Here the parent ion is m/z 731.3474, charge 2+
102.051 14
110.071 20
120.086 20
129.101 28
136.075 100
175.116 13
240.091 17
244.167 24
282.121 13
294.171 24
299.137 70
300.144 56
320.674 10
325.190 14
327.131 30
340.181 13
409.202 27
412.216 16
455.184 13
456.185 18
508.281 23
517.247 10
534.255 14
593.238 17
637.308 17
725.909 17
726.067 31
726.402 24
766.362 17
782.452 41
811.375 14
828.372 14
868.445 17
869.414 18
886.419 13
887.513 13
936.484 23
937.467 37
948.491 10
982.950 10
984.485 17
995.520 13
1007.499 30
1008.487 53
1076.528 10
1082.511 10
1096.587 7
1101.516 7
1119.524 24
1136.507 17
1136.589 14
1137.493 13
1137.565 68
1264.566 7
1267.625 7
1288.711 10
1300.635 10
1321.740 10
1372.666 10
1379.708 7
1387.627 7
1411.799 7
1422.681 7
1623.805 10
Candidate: YYQAGLEEVDFK
Conf.: 99%
Next best: none in contention
Molecular formula: C68H96N14O22; Explained intensity: 29%; Neutral mass: 1460.680 Da
Marked peaks: y1-H2O = 129.10 | imm Y = 136.08 | a2 = 299.14 | b2 = 327.13 | y3 = 409.20 | b3 = 455.18 | y4 = 508.28 | y5 = 637.31 | y6 = 766.36 | y8 = 936.48 | y9 = 1007.50

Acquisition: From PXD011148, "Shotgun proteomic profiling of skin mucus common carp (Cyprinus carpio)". Material from Cyprinus carpio was analysed. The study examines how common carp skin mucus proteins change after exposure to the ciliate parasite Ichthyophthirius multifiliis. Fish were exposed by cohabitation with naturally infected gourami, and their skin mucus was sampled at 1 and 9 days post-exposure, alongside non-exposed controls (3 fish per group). The digestion used trypsin. Instrument for these spectra: TripleTOF 5600.